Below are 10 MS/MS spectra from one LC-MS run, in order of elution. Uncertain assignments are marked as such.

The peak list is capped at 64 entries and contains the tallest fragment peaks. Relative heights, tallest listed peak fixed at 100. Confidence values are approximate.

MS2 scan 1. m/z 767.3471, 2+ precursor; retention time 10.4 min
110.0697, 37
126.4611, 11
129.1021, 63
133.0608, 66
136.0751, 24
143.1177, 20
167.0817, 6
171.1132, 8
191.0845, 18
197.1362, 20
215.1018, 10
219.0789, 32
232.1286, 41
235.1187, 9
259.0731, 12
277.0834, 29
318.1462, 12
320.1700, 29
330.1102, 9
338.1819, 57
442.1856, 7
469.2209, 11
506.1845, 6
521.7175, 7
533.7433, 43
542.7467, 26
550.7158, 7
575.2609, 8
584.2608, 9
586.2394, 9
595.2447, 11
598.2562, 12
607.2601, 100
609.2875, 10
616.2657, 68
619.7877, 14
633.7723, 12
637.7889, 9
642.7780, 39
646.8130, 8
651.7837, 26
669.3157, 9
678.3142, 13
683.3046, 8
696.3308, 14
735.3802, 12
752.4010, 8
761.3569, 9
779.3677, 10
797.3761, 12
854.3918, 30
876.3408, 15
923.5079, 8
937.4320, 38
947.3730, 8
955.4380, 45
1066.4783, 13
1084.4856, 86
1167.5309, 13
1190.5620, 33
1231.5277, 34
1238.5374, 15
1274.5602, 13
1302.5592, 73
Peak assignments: 607.26 -> b12-H2O²⁺ | 1084.49 -> b11 | 1302.56 -> b13 | 616.27 -> b12²⁺ | 133.06 -> y1 | 338.18 -> b3 | 955.44 -> b10 | 533.74 -> b11-H2O²⁺ | 232.13 -> y2 | 642.78 -> b13-H2O²⁺ | 937.43 -> b10-H2O | 110.07 -> Imm-H | 1231.53 -> b12 | 219.08 -> int. M[+15.9949]A | 854.39 -> b9 | 320.17 -> b3-H2O | 277.08 -> int. EM[+15.9949] | 542.75 -> b11²⁺ | 651.78 -> b13²⁺ | 143.12 -> int. AV-CO | 191.08 -> int. M[+15.9949]A-CO | 696.33 -> b7 | 1167.53 -> b12-CH4SO | 1066.48 -> b11-H2O | 1274.56 -> a13 | 678.31 -> b7-H2O | 318.15 -> int. M[+15.9949]AV | 797.38 -> b8 | 259.07 -> int. EM[+15.9949]-H2O | 469.22 -> b10-H2O²⁺ | 215.10 -> y2-NH3 | 779.37 -> b8-H2O | 235.12 -> int. HP | 171.11 -> int. AV
Leading candidate: LSHPSSSTGTEM[+15.9949]AVN
Match probability: 99%
Other contenders: none
Theoretical neutral mass: 1532.6777 Da | Order taken from the database: L1-H3, P4-S7

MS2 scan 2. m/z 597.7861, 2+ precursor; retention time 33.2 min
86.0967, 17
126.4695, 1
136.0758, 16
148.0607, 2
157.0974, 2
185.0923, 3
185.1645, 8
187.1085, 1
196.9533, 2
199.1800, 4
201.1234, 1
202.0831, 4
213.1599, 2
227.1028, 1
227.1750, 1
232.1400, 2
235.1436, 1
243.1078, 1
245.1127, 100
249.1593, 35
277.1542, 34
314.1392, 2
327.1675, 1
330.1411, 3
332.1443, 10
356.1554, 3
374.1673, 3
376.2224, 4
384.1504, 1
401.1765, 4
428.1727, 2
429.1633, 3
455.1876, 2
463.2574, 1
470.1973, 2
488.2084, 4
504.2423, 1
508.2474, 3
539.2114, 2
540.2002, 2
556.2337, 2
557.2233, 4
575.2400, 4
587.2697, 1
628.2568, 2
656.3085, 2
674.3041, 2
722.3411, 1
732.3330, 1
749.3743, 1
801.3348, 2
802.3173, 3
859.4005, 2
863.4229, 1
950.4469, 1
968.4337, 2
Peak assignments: 245.11 -> y2 | 249.16 -> a2 | 277.15 -> b2 | 86.10 -> Imm-L/I | 136.08 -> Imm-Y | 332.14 -> y3 | 557.22 -> y6-NH3 | 202.08 -> int. NS | 376.22 -> b3 | 330.14 -> int. GANS | 185.09 -> int. SP | 429.16 -> y4-NH3 | 802.32 -> y9-NH3 | 801.33 -> y9-H2O | 157.10 -> int. SP-CO | 428.17 -> y4-H2O | 148.06 -> y1 | 628.26 -> y7-NH3 | 556.23 -> y6-H2O | 243.11 -> int. GAN | 227.10 -> y2-H2O | 187.11 -> int. VS | 863.42 -> b9 | 463.26 -> b4 | 749.37 -> b8 | 950.45 -> b10
Leading candidate: LYVSSAGANSPE
Match probability: 99%
Other contenders: none
Theoretical neutral mass: 1193.5564 Da | Order taken from the database: L1-Y2, S5-A8

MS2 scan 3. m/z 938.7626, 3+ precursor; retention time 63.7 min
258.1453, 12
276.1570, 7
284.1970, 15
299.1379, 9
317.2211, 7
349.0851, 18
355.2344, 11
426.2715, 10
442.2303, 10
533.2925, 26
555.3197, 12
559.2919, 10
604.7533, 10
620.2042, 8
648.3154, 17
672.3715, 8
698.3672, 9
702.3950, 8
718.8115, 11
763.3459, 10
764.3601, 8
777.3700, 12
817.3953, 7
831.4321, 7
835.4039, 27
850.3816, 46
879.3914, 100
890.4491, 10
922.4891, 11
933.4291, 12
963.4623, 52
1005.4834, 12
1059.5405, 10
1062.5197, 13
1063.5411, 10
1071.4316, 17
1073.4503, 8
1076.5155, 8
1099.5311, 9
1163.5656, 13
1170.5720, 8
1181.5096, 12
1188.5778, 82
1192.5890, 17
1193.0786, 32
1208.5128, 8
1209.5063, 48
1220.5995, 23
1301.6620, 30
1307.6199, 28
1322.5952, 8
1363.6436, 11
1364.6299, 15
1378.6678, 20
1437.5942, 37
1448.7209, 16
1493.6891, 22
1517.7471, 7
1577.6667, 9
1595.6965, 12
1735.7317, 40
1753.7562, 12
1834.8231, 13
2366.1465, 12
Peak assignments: 963.46 -> y9 | 850.38 -> y8 | 1735.73 -> b16-NH3 | 1307.62 -> y13 | 533.29 -> y5 | 1220.60 -> y12 | 1493.69 -> y15 | 1378.67 -> y14 | 648.32 -> y6 | 1071.43 -> b9 | 1163.57 -> y11 | 1834.82 -> b17-NH3 | 1062.52 -> y10 | 258.15 -> y2-H2O | 2366.15 -> y23-NH3 | 718.81 -> b12²⁺ | 604.75 -> b10²⁺ | 763.35 -> y7 | 1577.67 -> b14-NH3 | 1208.51 -> b10 | 276.16 -> y2
Leading candidate: C[+39.9949]C[+57.0215]KPGGWIEHIDASGTVLSDDGTVEK
Match probability: 65%
Other contenders: none

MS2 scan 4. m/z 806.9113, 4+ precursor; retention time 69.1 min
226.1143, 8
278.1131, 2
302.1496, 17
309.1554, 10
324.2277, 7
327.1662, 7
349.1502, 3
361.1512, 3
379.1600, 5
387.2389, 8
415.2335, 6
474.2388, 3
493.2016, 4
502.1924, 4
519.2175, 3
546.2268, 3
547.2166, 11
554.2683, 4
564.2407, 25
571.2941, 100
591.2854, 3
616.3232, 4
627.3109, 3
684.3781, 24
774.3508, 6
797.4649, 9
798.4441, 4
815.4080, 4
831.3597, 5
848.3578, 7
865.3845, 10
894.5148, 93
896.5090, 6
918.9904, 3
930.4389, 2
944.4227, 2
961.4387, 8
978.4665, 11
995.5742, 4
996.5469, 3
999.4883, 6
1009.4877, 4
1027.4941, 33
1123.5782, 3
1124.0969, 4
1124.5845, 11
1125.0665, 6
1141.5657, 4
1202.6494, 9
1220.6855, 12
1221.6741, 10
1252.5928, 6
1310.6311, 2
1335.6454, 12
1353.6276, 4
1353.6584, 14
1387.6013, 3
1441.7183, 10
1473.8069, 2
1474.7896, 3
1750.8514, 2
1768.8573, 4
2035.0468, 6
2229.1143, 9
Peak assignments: 571.29 -> y5 | 894.51 -> y8 | 564.24 -> b5 | 684.38 -> y6 | 302.15 -> int. PGF | 1220.69 -> y12 | 978.47 -> b9 | 547.22 -> b5-NH3 | 865.38 -> b8 | 797.46 -> y7 | 2229.11 -> y23-H2O | 1202.65 -> y12-H2O | 961.44 -> b9-NH3 | 848.36 -> b8-NH3 | 327.17 -> int. PGAT | 324.23 -> int. PLL | 2035.05 -> y21 | 415.23 -> int. PGFL | 379.16 -> b3 | 995.57 -> y9 | 554.27 -> y5-NH3 | 493.20 -> b4 | 1124.10 -> y23²⁺ | 616.32 -> int. PHQGPV | 546.23 -> b5-H2O | 361.15 -> b3-H2O | 349.15 -> int. YNA | 627.31 -> int. PGFLPN[+0.9840] | 474.24 -> y4 | 1473.81 -> y15 | 278.11 -> int. YN
Leading candidate: NTYNAPGFLPN[+0.9840]GAAPHQGPVPGATPLLPNQGR
Match probability: 55%
Other contenders: NTYNAPGFLPNGAAPHQ[+0.9840]GPVPGATPLLPNQGR [35%]

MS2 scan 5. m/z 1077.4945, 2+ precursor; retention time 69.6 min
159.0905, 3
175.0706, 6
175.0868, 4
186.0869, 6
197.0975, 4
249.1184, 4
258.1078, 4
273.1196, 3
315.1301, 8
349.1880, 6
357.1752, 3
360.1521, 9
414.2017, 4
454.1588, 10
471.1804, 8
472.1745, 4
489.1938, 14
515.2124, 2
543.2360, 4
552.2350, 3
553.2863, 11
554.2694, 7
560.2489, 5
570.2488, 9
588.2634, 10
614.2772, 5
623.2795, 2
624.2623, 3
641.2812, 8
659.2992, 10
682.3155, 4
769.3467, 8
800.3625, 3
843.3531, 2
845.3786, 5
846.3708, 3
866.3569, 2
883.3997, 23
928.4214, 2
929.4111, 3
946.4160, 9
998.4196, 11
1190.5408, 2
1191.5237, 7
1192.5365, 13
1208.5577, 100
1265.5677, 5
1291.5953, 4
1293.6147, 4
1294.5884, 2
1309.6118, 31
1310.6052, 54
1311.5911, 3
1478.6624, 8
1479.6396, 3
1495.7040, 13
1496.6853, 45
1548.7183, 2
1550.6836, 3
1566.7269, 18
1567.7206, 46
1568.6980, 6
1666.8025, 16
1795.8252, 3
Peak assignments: 1208.56 -> y10 | 1309.61 -> y11 | 883.40 -> y7 | 1566.73 -> y13 | 489.19 -> b5 | 1495.70 -> y12 | 553.29 -> y4 | 998.42 -> y8 | 588.26 -> b6 | 659.30 -> b7 | 360.15 -> b4 | 570.25 -> b6-H2O | 946.42 -> b9 | 769.35 -> y6 | 641.28 -> b7-H2O | 471.18 -> b5-H2O | 315.13 -> int. GQE | 1478.66 -> y12-NH3 | 1191.52 -> y10-NH3 | 175.07 -> b2 | 186.09 -> int. GQ | 349.19 -> y2 | 845.38 -> b8 | 472.17 -> b5-NH3 | 682.32 -> y5 | 1291.60 -> y11-H2O | 258.11 -> int. QE | 273.12 -> int. SGQ | 357.18 -> int. QEV | 929.41 -> b9-NH3 | 159.09 -> Imm-W | 1190.54 -> y10-H2O | 866.36 -> y7-NH3 | 1548.72 -> y13-H2O | 928.42 -> b9-H2O
Leading candidate: SSGQEVAWTPIDNSEGFW[+15.9949]K
Match probability: 75%
Other contenders: none

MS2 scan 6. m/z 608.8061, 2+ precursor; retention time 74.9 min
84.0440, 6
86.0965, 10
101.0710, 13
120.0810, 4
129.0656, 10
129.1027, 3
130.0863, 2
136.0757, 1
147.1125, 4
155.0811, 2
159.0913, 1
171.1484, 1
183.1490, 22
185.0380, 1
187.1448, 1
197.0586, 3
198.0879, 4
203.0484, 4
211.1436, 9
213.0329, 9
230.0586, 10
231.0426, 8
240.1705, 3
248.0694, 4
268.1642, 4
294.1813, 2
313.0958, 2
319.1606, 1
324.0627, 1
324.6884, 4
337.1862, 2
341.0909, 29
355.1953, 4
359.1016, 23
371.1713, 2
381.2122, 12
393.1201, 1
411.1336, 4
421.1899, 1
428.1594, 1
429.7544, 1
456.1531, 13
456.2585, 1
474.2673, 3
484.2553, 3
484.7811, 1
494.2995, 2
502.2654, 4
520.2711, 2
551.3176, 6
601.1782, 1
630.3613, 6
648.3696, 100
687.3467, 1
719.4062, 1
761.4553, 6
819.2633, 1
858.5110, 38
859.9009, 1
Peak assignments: 648.37 -> y6 | 858.51 -> y8 | 341.09 -> b3-H2O | 359.10 -> b3 | 183.15 -> int. PL-CO | 456.15 -> b4 | 101.07 -> Imm-Q | 381.21 -> y3 | 86.10 -> Imm-L/I | 213.03 -> b2-H2O | 211.14 -> int. PL | 231.04 -> b2 | 84.04 -> Imm-Q-NH3 | 761.46 -> y7 | 630.36 -> y6-H2O | 551.32 -> y5 | 502.27 -> int. PGISF | 355.20 -> int. PGIS | 120.08 -> Imm-F | 324.69 -> y6²⁺ | 268.16 -> int. LPG | 203.05 -> a2 | 147.11 -> y1 | 129.10 -> y1-H2O | 294.18 -> y2 | 155.08 -> int. PG | 130.09 -> y1-NH3 | 494.30 -> y4 | 484.78 -> y9-H2O²⁺ | 429.75 -> y8²⁺ | 428.16 -> a4
Leading candidate: C[+39.9949]SQPLPGISFK
Match probability: 75%
Other contenders: none

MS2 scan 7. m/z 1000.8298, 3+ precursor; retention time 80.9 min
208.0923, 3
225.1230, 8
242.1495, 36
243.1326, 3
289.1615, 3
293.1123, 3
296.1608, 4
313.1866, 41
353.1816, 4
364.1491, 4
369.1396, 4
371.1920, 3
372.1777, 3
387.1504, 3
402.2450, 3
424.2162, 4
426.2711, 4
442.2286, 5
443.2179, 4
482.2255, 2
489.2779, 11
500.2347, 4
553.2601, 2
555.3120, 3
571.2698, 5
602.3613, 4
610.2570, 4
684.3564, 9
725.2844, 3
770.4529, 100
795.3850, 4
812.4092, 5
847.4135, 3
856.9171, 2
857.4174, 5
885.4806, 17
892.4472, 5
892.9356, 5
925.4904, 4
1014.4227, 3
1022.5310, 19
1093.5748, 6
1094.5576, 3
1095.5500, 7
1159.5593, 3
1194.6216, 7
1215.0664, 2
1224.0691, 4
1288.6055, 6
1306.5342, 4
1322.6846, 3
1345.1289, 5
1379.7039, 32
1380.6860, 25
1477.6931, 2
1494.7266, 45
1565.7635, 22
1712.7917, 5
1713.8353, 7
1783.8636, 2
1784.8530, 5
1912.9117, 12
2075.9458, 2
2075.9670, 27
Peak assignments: 770.45 -> y7 | 1494.73 -> y14 | 313.19 -> b3 | 242.15 -> b2 | 1379.70 -> y13 | 2075.97 -> y19 | 1565.76 -> y15 | 1022.53 -> y9 | 885.48 -> y8 | 1912.91 -> y18 | 489.28 -> y4 | 684.36 -> b6 | 225.12 -> b2-NH3 | 1194.62 -> y11 | 1093.57 -> y10 | 892.45 -> y17²⁺ | 1784.85 -> y17 iso1 | 812.41 -> b7 | 442.23 -> int. QALE | 602.36 -> y5 | 795.39 -> b7-NH3 | 364.15 -> int. YEA | 353.18 -> int. EQL-H2O | 369.14 -> int. EEQ-H2O | 296.16 -> b3-NH3 | 426.27 -> b4 | 925.49 -> b8 | 500.23 -> int. LEEQ | 555.31 -> b5 | 402.25 -> y3 | 293.11 -> int. YE | 387.15 -> int. EEQ | 371.19 -> int. EQL | 289.16 -> y2 | 372.18 -> int. LEE | 243.13 -> int. LE | 1322.68 -> y12 | 1783.86 -> y17 | 1477.69 -> y14-NH3 | 856.92 -> y16²⁺ | 1215.07 -> y22-NH3²⁺
Leading candidate: IQALEEQLYEAFAN[+0.9840]GQTAHDPALSLNR
Match probability: 95%
Other contenders: none
Theoretical neutral mass: 2999.4625 Da | Order taken from the database: I1-Q2, P21-A22, N26-R27

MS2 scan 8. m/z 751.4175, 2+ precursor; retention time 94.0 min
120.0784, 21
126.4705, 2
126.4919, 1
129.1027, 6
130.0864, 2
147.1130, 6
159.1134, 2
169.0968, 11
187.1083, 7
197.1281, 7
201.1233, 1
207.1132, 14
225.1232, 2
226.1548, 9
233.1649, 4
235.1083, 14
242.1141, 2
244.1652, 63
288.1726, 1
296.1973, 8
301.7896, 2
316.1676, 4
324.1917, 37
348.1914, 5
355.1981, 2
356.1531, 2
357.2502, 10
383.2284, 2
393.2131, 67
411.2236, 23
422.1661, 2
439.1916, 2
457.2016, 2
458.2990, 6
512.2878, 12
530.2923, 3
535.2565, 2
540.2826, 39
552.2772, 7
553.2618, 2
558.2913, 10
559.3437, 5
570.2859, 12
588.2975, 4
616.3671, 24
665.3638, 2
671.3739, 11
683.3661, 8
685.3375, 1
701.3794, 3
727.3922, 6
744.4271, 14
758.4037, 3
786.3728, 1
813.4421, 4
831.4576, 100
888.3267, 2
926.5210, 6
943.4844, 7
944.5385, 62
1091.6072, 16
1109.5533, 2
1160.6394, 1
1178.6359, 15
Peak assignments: 831.46 -> y8 | 393.21 -> b4-H2O | 244.17 -> y2 | 944.54 -> y9 | 540.28 -> b5-H2O | 324.19 -> b3 | 616.37 -> y6 | 411.22 -> b4 | 120.08 -> Imm-F | 1091.61 -> y10 | 1178.64 -> y11 | 744.43 -> y7 | 235.11 -> int. SF | 207.11 -> b2-H2O | 671.37 -> b6 | 169.10 -> int. VS-H2O | 357.25 -> y3 | 558.29 -> b5 | 226.15 -> y2-H2O | 296.20 -> a3 | 197.13 -> a2 | 187.11 -> int. VS | 943.48 -> b9 | 147.11 -> y1 | 129.10 -> y1-H2O | 727.39 -> y7-NH3 | 458.30 -> y4 | 926.52 -> y9-H2O | 348.19 -> int. SFL | 559.34 -> y5 | 813.44 -> y8-H2O | 758.40 -> b7 | 383.23 -> a4 | 225.12 -> b2 | 159.11 -> int. VS-CO | 130.09 -> y1-NH3 | 201.12 -> int. LS | 1160.64 -> y11-H2O
Leading candidate: [-18.0106]-EIVSFLSQGTTLPK
Match probability: 75%
Other contenders: none

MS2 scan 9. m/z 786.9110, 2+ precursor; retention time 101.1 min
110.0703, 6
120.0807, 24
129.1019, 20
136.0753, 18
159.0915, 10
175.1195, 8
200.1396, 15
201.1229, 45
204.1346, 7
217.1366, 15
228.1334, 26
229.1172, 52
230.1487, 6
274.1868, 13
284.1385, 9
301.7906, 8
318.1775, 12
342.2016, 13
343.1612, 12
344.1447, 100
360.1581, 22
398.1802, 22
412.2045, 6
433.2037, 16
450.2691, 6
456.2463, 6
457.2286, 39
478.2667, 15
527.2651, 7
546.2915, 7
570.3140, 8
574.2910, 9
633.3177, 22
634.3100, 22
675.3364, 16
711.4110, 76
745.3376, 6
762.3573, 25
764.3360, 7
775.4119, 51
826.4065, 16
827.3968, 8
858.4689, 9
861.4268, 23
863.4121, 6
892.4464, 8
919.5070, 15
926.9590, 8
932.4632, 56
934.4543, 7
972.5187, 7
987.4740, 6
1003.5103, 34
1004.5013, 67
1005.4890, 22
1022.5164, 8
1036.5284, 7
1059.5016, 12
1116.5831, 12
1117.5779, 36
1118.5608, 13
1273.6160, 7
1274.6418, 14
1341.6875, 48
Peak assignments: 344.14 -> b3 | 932.46 -> y9 | 229.12 -> b2 | 201.12 -> a2 | 457.23 -> b4 | 1003.51 -> y10 | 762.36 -> y7 | 861.43 -> y8 | 633.32 -> y6 | 129.10 -> y1-H2O | 433.20 -> y4 | 342.20 -> int. LDL | 1116.58 -> y11 | 343.16 -> int. LDN | 318.18 -> y3 | 570.31 -> b5 | 546.29 -> y5 | 204.13 -> y2 | 745.34 -> y7-NH3
Leading candidate: N[+0.9840]LDLLAAVESLDNGK
Match probability: 99%
Other contenders: none
Theoretical neutral mass: 1571.8043 Da | Order taken from the database: N1-L2, G14-K15

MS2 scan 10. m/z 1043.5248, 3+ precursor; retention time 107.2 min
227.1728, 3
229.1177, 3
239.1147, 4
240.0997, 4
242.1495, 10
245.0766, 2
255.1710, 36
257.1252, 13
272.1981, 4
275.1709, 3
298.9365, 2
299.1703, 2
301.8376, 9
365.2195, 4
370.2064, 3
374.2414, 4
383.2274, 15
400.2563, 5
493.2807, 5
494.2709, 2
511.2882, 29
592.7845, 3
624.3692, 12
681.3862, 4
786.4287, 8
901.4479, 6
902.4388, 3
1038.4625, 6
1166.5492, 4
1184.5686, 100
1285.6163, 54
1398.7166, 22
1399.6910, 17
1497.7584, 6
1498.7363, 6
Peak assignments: 1184.57 -> y10 | 1285.62 -> y11 | 255.17 -> b2 | 511.29 -> b4 | 1398.72 -> y12 | 383.23 -> b3 | 257.13 -> int. QQ | 624.37 -> b5 | 242.15 -> int. LQ | 786.43 -> y6 | 901.45 -> y7 | 1497.76 -> y13 | 493.28 -> b4-H2O | 374.24 -> y3 | 365.22 -> b3-H2O | 681.39 -> b6 | 1166.55 -> y10-H2O | 229.12 -> int. ID | 227.17 -> a2 | 592.78 -> y10²⁺ | 275.17 -> y2 | 370.21 -> int. LQQ | 494.27 -> y4-NH3 | 299.17 -> int. QLG | 245.08 -> int. DE
Leading candidate: [+27.9949]-ILQQLGVDYIDESEVLTPADDQFHVQK
Match probability: 85%
Other contenders: none
Theoretical neutral mass: 3127.5350 Da | Order taken from the database: I1-L2, V7-E14, P18-D20, Q22-H24, Q26-K27

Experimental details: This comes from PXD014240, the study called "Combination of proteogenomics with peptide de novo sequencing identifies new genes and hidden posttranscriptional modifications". The specimen is from Sordaria macrospora. Sample details: strain: R19027 (wild type); genotype: wild type; genome: PRJNA391581; material: mycelium; time: 7 days; medium: BMM liquid medium; method: trypsin digestion, pH 8. The peptides come from proteins digested with trypsin.